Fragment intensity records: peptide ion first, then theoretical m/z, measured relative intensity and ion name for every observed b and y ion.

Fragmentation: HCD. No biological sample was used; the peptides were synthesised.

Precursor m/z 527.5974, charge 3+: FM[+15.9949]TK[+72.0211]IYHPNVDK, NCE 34
572.304:100 <y5+>
147.113:58 <y1+>
985.510:33 <y8+>
872.422:29 <b6+>
872.426:29 <y7+>
262.140:22 <y2+>
709.359:21 <b5+>
709.363:21 <y6+>
643.841:17 <y10++>
295.111:15 <b2+>
593.317:15 <y9++>
475.251:12 <y4+>
286.656:11 <y5++>
361.208:9 <y3+>
1185.626:9 <y9+>
493.259:6 <y8++>
436.715:6 <b6++>
436.717:6 <y7++>
355.183:6 <b5++>
355.185:6 <y6++>
717.358:4 <y11++>
596.275:4 <b4+>
396.159:4 <b3+>
610.792:2 <b9++>

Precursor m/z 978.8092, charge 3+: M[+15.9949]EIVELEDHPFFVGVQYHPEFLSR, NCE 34
748.399:100 <y6+>
175.119:97 <y1+>
390.169:52 <b3+>
277.085:44 <b2+>
375.235:43 <y3+>
1332.670:28 <y11+>
885.458:28 <y7+>
1048.521:26 <y8+>
326.177:23 <y5++>
1176.580:21 <y9+>
1822.927:20 <y15+>
522.303:19 <y4+>
1431.738:18 <y12+>
1275.648:10 <y10+>
911.967:10 <y15++>
1329.671:10 <y22++>
789.907:9 <y13++>
489.238:8 <b4+>

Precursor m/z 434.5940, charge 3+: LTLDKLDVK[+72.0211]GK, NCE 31
594.845:100 <y10++>
544.322:58 <y9++>
215.139:39 <b2+>
487.779:39 <y8++>
731.430:37 <y6+>
618.346:30 <y5+>
430.266:26 <y7++>
204.134:21 <y2+>
404.250:17 <y3+>
974.552:15 <y8+>
503.319:14 <y4+>
147.113:10 <y1+>
859.525:7 <y7+>
571.345:6 <b5+>
400.232:2 <b7++>
443.250:1 <b4+>
366.219:1 <y6++>
799.456:1 <b7+>
286.176:1 <b5++>
1087.636:1 <y9+>

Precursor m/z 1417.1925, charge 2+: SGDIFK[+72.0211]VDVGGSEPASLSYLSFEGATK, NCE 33
739.362:100 <y7+>
720.356:98 <b6+>
1470.747:87 <y14+>
260.088:82 <b3+>
1015.509:58 <y9+>
1800.865:43 <y18+>
1102.542:42 <y10+>
373.172:41 <b4+>
852.446:37 <y8+>
520.240:33 <b5+>